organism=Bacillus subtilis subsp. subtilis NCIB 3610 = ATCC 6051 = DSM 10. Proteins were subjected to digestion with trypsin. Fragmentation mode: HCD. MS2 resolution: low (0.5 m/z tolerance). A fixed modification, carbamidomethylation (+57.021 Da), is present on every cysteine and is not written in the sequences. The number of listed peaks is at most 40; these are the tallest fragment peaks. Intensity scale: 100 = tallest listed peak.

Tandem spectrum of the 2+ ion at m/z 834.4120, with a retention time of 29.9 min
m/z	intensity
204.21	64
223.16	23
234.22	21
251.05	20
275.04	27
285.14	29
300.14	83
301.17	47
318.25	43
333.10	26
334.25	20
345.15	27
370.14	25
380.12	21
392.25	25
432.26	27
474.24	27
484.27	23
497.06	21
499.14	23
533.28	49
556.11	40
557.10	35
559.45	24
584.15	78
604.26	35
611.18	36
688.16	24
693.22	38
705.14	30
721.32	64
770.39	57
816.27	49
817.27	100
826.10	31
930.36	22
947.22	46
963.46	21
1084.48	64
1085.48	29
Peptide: DALFHHIETATNNGK
Match probability: 99%
Chemical formula: C72H110N22O24 | Calculated monoisotopic mass: 1666.8063 Da | Explained intensity: 48% | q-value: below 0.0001 | Protein match: Nitric oxide synthase oxygenase (nos, O34453)
Annotation:
204.21	64	y2
223.16	23	n/a
234.22	21	n/a
251.05	20	n/a
275.04	27	n/a
285.14	29	n/a
300.14	83	b3
301.17	47	n/a
318.25	43	y3
333.10	26	n/a
334.25	20	n/a
345.15	27	n/a
370.14	25	n/a
380.12	21	n/a
392.25	25	n/a
432.26	27	y4
474.24	27	y9^2+
484.27	23	n/a
497.06	21	n/a
499.14	23	n/a
533.28	49	y5
556.11	40	n/a
557.10	35	n/a
559.45	24	n/a
584.15	78	b5
604.26	35	y6
611.18	36	y11^2+
688.16	24	n/a
693.22	38	n/a
705.14	30	y7
721.32	64	b6
770.39	57	n/a
816.27	49	n/a
817.27	100	n/a
826.10	31	n/a
930.36	22	y9-17
947.22	46	y9
963.46	21	b8
1084.48	64	y10
1085.48	29	y10 M+1